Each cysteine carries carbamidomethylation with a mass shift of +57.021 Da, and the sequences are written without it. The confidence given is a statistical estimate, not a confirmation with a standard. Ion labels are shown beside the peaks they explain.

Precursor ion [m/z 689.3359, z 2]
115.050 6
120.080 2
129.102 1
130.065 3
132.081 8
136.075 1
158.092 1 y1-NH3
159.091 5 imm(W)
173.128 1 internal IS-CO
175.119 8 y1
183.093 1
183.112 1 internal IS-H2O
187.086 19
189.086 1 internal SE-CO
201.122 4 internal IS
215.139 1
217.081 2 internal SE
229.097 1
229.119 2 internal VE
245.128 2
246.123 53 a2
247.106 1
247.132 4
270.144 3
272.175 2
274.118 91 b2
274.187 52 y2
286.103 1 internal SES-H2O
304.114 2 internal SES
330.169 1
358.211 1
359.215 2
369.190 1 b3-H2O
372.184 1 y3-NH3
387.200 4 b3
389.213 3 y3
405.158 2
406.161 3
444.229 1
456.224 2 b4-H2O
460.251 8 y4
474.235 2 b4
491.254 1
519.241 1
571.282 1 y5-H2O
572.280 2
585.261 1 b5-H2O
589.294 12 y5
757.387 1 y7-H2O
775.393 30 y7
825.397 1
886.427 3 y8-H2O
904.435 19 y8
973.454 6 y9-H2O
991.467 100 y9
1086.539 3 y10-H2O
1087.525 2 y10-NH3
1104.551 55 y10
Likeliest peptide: SWISESVEADVR - almost certain, 99%
Formula: C59H92N16O22
Monoisotopic mass: 1376.6572 Da
Precursor mass error: +0.0 ppm
Backbone bonds with an ion: 9 of 11
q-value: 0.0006
Neutral mass: 1376.657 Da
Residues whose order the peaks leave open: S1-W2, S6-V7

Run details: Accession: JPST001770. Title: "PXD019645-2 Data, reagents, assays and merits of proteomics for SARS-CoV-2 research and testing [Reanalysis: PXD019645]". The study provides deep-scale proteomes of cell lines used in SARS-CoV-2 research (Calu-3, Caco-2, ACE2-transfected A549 and Vero E6) and follows proteome changes in Vero E6 cells on viral infection. It also builds spectral libraries for DIA and PRM assays of SARS-CoV-2 proteins. The enzyme used for digestion was trypsin. Measurements were performed with Orbitrap Fusion Lumos as the instrument.